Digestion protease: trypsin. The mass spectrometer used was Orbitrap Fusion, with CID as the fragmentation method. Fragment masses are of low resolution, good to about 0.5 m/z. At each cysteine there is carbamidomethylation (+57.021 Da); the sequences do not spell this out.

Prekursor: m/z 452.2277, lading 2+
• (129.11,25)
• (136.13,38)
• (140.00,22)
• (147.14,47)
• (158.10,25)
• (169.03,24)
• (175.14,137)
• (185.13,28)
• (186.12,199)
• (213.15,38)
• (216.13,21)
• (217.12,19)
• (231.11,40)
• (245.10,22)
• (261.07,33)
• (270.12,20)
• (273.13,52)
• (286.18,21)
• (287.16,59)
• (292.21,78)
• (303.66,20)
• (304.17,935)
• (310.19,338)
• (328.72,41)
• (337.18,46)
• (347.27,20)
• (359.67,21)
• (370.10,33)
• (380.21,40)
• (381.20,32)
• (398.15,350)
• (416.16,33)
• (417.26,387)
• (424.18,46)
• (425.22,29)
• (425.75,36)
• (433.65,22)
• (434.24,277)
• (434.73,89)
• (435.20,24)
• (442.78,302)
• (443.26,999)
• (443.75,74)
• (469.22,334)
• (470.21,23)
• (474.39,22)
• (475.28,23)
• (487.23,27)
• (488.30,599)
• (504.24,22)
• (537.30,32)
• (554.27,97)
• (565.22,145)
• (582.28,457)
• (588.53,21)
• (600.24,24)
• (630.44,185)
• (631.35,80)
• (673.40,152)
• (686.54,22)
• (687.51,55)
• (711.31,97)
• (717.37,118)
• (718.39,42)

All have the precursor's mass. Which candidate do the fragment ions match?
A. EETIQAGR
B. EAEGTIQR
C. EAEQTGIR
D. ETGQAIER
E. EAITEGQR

D, peptide ETGQAIER.

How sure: 99%
Peak annotations:
- y_1-NH3, 158.10
- y_1, 175.14
- b_2-H2O, 213.15
- b_2, 231.11
- b_3-H2O, 270.12
- y_2-H2O, 286.18
- y_2-NH3, 287.16
- y_2, 304.17
- b_4-H2O, 398.15
- b_4, 416.16
- y_3, 417.26
- precursor-H2O++, 443.26
- b_5-H2O, 469.22
- b_5, 487.23
- y_4, 488.30
- b_6-H2O, 582.28
- b_6, 600.24
- y_6, 673.40
- b_7-H2O, 711.31